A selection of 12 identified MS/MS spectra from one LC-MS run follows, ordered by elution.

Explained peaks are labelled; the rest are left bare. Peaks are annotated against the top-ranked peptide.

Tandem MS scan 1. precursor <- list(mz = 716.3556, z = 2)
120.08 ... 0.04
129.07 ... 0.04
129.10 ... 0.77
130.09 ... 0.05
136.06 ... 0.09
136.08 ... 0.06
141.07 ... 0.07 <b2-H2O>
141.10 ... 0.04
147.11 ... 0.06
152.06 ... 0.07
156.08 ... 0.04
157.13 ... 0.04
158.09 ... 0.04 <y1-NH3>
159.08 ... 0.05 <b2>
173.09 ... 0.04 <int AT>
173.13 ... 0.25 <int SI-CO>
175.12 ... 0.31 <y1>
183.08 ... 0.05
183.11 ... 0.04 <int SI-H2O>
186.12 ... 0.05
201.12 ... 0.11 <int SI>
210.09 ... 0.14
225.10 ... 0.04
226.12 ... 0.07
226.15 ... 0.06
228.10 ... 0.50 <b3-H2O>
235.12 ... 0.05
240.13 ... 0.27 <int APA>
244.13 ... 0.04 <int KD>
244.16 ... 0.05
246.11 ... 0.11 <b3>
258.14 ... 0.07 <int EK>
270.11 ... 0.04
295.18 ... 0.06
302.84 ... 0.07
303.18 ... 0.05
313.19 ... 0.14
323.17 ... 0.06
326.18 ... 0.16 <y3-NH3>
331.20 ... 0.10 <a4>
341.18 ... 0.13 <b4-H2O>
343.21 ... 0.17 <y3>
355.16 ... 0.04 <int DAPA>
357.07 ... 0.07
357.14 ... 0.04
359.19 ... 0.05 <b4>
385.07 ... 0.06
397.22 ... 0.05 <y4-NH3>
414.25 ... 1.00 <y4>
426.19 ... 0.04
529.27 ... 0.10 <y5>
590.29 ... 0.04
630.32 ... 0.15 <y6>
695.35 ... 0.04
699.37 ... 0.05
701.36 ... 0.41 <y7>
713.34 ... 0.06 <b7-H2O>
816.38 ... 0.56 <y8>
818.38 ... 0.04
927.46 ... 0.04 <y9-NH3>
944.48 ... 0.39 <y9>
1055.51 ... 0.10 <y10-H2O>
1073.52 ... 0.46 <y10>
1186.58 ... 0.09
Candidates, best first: {"GTSIEKDATDAPAR": "99%"}
Observed mass: 1430.697 Da
Residues whose order the peaks leave open: G1-T2, P12-A13

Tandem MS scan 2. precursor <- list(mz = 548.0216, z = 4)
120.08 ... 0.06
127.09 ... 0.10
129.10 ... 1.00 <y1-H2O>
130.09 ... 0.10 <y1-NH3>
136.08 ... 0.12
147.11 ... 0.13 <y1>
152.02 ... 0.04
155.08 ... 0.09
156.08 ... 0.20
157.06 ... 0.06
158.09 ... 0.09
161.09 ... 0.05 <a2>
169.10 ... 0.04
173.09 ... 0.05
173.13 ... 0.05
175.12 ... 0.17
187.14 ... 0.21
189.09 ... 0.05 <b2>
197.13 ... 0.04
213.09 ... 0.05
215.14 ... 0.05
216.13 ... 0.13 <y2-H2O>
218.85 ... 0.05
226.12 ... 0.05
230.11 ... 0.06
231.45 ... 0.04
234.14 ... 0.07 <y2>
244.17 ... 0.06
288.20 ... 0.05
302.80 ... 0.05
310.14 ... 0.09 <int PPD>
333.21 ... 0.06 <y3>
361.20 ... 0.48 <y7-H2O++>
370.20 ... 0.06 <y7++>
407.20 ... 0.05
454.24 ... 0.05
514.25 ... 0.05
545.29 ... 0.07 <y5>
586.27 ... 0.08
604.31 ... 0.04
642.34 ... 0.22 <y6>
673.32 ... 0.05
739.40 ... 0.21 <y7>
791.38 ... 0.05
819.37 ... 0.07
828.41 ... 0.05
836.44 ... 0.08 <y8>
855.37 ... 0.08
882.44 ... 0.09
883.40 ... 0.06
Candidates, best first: {"TSKPTRDM[Oxidation]EHPGPPPPDVSK": "90%"}
Observed mass: 2188.057 Da
Residues whose order the peaks leave open: T1-S2, K3-G12, P16-D17

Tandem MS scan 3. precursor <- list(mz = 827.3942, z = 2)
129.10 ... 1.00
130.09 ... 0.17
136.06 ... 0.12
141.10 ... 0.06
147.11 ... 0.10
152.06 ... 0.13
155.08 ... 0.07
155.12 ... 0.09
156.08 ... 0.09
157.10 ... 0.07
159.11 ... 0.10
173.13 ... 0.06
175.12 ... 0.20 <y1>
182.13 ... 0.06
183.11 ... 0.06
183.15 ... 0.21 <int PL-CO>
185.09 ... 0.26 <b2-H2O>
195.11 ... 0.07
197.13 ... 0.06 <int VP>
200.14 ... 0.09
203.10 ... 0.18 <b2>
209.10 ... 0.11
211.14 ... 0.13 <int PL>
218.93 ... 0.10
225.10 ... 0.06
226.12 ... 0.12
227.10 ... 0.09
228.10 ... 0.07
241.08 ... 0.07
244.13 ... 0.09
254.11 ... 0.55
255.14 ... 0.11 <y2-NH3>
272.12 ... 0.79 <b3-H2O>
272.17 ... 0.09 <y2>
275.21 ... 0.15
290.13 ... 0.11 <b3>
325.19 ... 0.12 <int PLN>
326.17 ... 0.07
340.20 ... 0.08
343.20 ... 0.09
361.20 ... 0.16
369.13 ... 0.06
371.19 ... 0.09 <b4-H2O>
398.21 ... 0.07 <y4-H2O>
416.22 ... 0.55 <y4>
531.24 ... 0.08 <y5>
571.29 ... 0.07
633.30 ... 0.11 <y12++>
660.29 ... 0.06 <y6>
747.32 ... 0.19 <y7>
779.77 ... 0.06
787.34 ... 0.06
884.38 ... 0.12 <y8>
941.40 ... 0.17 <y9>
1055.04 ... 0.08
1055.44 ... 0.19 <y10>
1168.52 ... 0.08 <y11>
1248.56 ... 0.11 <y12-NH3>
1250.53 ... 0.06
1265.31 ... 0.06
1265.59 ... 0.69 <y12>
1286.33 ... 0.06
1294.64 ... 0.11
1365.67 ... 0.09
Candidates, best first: {"TTSVPLNGHSEDGSPR": "99%"}
Observed mass: 1652.774 Da
Residues whose order the peaks leave open: G13-S14

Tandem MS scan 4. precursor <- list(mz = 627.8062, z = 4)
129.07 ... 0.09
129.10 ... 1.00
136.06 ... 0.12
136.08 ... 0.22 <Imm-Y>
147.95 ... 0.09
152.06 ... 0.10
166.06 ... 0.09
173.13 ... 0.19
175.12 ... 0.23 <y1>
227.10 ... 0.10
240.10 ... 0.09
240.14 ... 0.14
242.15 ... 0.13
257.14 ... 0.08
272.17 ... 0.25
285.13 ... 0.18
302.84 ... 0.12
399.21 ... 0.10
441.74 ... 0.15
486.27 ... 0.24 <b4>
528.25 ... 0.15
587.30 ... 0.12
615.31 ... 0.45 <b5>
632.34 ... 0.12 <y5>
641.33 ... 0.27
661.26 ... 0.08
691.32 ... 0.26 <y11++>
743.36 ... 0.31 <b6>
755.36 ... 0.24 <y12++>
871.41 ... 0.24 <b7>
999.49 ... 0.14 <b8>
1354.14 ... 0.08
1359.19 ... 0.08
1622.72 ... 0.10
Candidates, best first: {"LRSEEQQQKEYEEAQTARER": "90%"}
Observed mass: 2507.196 Da
Residues whose order the peaks leave open: L1-E4, E10-Q15, T16-E19

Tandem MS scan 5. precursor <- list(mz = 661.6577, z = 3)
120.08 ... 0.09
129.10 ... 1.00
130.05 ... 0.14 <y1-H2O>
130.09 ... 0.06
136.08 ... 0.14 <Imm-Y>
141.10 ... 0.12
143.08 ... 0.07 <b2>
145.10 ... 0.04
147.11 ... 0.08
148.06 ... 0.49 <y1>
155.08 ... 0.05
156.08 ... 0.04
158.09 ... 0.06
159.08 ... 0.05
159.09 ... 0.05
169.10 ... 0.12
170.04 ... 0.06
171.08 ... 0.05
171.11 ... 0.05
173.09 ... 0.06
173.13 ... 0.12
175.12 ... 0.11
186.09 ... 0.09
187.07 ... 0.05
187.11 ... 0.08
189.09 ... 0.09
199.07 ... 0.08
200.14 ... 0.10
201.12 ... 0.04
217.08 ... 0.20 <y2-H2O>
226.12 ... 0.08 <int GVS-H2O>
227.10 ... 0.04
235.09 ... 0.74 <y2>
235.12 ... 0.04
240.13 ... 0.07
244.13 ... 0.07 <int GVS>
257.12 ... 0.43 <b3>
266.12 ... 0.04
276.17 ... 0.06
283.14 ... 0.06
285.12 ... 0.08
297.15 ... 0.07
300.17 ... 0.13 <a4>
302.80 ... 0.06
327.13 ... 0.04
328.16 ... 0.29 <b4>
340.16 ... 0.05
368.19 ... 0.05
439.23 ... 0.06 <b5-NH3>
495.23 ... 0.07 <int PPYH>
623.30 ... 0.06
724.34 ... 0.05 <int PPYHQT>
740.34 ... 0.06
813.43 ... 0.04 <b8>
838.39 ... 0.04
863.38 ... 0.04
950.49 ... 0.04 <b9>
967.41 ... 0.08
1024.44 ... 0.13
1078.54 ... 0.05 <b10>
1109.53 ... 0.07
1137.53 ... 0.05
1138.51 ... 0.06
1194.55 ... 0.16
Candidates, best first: {"AANAKPPYHQTGGEGLGVSE": "90%"}
Observed mass: 1981.951 Da
Residues whose order the peaks leave open: K5-Y8, T11-V18

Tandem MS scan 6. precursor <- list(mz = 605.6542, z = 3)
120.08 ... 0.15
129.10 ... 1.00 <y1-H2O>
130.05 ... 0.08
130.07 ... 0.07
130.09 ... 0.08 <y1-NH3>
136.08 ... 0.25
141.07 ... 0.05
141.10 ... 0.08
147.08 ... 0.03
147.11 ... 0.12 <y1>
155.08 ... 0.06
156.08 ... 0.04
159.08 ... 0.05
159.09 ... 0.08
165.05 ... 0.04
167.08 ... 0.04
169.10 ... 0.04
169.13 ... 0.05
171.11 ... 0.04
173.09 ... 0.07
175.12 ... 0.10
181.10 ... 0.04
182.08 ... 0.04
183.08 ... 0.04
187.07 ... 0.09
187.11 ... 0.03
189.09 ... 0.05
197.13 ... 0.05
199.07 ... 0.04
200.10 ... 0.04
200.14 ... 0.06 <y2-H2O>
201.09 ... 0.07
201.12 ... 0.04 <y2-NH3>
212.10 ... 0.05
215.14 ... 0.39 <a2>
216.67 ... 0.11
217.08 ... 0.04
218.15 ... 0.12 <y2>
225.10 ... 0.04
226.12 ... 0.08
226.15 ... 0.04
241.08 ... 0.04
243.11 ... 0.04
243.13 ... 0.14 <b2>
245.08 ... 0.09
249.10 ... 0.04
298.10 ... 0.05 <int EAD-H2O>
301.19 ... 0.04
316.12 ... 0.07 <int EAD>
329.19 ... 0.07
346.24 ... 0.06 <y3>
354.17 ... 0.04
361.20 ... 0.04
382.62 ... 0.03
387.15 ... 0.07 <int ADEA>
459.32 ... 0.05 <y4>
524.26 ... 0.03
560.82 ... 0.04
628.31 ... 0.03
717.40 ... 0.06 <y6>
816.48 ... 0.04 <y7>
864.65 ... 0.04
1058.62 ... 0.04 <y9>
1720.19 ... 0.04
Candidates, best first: {"LEADEAQNKVEELKAK": "99%"}
Observed mass: 1813.941 Da
Residues whose order the peaks leave open: L1-E2, A3-Q7, N8-K9

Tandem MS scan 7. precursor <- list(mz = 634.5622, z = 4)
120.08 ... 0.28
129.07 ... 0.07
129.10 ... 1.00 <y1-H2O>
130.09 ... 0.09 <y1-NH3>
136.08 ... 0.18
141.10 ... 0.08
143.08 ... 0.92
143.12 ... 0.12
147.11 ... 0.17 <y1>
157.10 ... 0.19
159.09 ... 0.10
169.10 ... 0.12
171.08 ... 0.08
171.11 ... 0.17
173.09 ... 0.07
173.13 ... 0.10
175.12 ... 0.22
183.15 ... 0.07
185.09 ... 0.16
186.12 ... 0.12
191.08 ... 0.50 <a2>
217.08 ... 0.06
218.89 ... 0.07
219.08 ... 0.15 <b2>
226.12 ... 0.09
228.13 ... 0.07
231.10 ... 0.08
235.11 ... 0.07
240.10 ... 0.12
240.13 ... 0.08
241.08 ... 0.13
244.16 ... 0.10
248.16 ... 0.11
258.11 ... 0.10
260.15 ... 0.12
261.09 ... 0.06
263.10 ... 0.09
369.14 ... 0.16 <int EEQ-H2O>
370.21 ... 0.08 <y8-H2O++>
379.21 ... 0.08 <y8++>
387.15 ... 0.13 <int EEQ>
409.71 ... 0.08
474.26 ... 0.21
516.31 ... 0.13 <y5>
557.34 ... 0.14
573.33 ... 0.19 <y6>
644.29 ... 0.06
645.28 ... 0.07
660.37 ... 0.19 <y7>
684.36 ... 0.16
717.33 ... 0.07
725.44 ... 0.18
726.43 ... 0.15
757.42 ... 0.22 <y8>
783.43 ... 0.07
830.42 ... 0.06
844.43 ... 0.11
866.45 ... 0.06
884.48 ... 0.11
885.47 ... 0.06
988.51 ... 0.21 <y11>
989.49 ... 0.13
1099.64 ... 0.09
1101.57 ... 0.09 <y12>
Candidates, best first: {"SMEEQLSKEDEKLGSSPSGPSGKK": "90%"}
Observed mass: 2534.220 Da
Residues whose order the peaks leave open: S1-M2, E3-K12, G14-S16, P20-K23

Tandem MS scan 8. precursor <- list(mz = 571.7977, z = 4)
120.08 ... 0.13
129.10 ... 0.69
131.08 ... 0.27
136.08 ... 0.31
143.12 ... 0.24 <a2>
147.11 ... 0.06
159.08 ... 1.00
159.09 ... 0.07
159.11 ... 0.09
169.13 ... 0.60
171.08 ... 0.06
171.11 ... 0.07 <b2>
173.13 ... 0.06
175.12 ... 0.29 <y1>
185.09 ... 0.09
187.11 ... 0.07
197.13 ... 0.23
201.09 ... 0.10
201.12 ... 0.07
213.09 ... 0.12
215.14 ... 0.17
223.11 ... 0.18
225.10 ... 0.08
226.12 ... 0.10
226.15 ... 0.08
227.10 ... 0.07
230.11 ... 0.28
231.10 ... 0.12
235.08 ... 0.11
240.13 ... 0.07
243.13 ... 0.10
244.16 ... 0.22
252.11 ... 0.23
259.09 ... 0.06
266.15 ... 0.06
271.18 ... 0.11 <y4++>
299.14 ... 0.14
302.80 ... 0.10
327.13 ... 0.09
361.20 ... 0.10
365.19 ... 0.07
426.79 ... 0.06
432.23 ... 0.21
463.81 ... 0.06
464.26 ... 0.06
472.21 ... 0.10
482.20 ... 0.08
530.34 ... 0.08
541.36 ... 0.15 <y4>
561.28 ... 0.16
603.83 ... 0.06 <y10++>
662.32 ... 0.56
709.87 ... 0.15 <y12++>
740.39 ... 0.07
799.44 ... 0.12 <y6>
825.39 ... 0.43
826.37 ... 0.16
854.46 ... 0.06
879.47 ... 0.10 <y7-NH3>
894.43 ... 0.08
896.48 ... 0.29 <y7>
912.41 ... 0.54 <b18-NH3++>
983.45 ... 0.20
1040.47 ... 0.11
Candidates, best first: {"AVPVSSTSHPDNPVPEEPRIR": "90%"}
Observed mass: 2283.162 Da
Residues whose order the peaks leave open: A1-V2, P3-H9, P10-D11, N12-V14, P18-I20

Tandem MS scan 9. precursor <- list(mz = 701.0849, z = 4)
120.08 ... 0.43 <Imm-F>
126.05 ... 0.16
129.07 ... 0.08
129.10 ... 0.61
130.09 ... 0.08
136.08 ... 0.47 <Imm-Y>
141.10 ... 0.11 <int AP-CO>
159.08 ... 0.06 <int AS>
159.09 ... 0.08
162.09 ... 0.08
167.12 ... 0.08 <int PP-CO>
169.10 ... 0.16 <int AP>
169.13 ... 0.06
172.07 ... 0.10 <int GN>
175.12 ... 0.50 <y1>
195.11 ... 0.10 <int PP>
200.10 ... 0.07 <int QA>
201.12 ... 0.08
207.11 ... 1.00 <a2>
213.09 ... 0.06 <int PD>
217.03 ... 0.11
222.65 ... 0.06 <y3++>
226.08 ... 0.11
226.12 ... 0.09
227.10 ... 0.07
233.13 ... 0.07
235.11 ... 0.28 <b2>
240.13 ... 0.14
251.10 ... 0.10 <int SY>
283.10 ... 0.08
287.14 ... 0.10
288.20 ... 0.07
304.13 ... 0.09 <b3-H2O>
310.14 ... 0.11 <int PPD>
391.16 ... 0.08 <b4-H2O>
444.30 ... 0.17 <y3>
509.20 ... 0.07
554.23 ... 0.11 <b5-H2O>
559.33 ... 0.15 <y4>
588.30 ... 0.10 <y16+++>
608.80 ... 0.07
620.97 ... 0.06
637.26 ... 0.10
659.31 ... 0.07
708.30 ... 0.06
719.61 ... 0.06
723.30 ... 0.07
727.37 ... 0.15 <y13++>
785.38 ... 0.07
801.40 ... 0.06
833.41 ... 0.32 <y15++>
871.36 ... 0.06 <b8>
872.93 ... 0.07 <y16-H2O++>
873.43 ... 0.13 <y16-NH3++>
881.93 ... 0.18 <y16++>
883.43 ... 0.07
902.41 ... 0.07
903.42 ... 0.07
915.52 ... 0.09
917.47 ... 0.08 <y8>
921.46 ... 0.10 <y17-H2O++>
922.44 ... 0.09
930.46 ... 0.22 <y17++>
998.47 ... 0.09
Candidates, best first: {"SFSSYGNQAPPPDYASSKVGSDDLRR": "90%"}
Observed mass: 2800.310 Da
Residues whose order the peaks leave open: S1-F2, S3-Q8, P12-D13, Y14-K18, V19-D22, L24-R25

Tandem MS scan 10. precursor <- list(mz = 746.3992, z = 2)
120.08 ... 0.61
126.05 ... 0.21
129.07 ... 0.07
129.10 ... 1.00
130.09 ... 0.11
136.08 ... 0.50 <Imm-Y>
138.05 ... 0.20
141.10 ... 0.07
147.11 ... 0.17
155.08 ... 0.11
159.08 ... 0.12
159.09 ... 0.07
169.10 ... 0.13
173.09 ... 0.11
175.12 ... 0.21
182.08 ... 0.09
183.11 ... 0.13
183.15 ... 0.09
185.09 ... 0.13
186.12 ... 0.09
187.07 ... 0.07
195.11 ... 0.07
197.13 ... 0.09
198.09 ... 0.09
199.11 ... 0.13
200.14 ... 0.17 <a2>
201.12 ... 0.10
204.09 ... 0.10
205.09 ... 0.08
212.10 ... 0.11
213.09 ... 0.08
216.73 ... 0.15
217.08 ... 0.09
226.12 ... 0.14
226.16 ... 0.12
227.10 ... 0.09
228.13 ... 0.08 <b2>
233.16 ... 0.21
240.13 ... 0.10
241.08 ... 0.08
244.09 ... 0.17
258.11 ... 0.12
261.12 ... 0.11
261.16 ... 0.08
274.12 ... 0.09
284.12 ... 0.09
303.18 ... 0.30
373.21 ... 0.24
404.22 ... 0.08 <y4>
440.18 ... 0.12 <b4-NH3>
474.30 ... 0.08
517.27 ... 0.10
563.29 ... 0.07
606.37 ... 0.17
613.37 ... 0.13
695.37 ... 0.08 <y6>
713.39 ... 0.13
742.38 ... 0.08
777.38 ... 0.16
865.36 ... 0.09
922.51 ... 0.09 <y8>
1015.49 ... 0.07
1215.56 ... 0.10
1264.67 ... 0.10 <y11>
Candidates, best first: {"QVNDLINKYGTRA": "90%"}
Observed mass: 1490.784 Da
Residues whose order the peaks leave open: Q1-V2, N3-L5, I6-N7, K8-Y9, G10-A13

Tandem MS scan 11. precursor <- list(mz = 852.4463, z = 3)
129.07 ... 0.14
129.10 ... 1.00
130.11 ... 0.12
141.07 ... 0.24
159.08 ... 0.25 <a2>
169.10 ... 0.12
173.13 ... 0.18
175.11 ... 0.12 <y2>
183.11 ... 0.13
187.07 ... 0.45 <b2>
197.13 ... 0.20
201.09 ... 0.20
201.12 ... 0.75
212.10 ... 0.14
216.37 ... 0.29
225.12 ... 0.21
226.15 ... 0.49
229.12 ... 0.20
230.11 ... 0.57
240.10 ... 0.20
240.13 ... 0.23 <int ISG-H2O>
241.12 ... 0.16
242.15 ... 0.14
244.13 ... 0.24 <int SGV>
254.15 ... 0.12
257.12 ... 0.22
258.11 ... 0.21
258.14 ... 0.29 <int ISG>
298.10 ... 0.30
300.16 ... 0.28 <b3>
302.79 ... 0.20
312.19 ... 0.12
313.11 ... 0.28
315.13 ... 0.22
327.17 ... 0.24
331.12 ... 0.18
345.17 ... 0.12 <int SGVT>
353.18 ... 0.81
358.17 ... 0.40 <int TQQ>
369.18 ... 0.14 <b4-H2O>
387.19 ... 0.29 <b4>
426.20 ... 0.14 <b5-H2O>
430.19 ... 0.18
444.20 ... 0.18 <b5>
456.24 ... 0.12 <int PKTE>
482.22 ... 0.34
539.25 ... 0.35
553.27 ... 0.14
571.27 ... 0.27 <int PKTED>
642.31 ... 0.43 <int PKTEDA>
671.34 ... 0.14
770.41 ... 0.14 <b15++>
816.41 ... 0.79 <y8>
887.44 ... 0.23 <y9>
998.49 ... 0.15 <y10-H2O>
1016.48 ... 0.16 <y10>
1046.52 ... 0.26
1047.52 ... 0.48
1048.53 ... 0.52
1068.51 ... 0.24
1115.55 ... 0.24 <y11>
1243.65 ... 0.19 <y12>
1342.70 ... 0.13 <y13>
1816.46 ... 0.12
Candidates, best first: {"ADISGVTQQLEAVKVEAPKTEDAGV": "90%"}
Observed mass: 2554.317 Da
Residues whose order the peaks leave open: A1-D2, V6-A12, P18-A23, G24-V25

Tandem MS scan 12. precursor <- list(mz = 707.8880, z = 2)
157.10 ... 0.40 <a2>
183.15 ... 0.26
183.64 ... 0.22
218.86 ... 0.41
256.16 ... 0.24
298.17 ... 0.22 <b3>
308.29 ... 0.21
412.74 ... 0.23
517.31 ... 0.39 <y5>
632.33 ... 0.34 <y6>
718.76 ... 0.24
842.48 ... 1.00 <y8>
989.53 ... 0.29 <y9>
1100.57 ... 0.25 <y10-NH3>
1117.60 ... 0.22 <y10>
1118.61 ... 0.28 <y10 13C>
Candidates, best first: {"SPIQFPIDAIASR": "90%"}
Observed mass: 1413.761 Da
Residues whose order the peaks leave open: S1-I3, P6-I7, A9-R13

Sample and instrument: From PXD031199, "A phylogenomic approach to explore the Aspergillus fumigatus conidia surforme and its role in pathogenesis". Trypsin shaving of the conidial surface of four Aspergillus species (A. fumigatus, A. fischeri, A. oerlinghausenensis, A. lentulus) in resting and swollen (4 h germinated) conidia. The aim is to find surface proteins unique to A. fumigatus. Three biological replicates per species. Sample details: material: conidial surface peptides (trypsin shaving); medium: potato dextrose agar. Digestion of the proteins employed trypsin. The instrument in this experiment was Q Exactive HF.